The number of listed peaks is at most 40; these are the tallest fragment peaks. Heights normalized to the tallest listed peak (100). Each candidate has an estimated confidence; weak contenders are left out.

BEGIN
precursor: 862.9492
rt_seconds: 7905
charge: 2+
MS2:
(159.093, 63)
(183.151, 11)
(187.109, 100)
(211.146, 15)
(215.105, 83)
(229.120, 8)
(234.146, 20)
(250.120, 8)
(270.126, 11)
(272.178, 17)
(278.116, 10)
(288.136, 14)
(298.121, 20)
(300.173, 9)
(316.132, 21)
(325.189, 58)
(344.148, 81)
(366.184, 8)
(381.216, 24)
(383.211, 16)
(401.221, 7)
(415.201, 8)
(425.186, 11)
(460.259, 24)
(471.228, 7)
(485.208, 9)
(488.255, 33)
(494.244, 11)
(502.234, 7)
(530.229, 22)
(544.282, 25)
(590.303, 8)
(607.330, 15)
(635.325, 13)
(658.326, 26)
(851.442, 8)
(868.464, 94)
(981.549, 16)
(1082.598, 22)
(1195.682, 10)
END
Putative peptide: DVEWLTLPLNYFSK - high
Mods: none; Theoretical neutral mass: 1723.8821 Da; Mass error: +1.0 ppm; Share of listed intensity explained: 91%; Source protein: UDP-4-keto-6-deoxy-N-acetylglucosamine 4-aminotransferase (pseC, D5RFF7); Position in protein: 275-288; Species: Fusobacterium nucleatum; Observed mass: 1723.884 Da; Residues the ladder does not order: D1-V2, P8-L9, S13-K14
Marked peaks: [(234.146, "y(2)"), (381.216, "y(3)"), (544.282, "y(4)"), (658.326, "y(5)"), (868.464, "y(7)"), (981.549, "y(8)"), (1082.598, "y(9)"), (1195.682, "y(10)"), (215.105, "b(2)"), (344.148, "b(3)"), (530.229, "b(4)"), (851.442, "y(7)-17"), (187.109, "a(2)"), (502.234, "a(4)"), (183.151, "LP-28 internal"), (211.146, "LP internal"), (229.120, "VE internal"), (250.120, "NY-28 internal"), (272.178, "WL-28 internal"), (278.116, "NY internal"), (288.136, "EW-28 internal"), (298.121, "EW-18 internal"), (300.173, "WL internal"), (316.132, "EW internal"), (325.189, "PLN internal"), (383.211, "WLT-18 internal"), (401.221, "WLT internal"), (415.201, "VEW internal"), (425.186, "NYF internal"), (488.255, "PLNY internal"), (635.325, "PLNYF internal"), (159.093, "imm W")]

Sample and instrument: Sample species: Fusobacterium nucleatum subsp. nucleatum ATCC 23726. The study maps transcript 5' and 3' ends in Fusobacterium nucleatum and characterises FoxJ, a sigma E-dependent small RNA. Proteomics compared cells overexpressing FoxJ from a plasmid with empty-plasmid controls, by analysis of an excised SDS gel band and by label-free total proteome analysis. The sample: strain: ATCC 23726; material: cells; genome: NZ_CP028109.1. Digestion was done with trypsin. Precursors were fragmented using HCD; instrument: Orbitrap Fusion.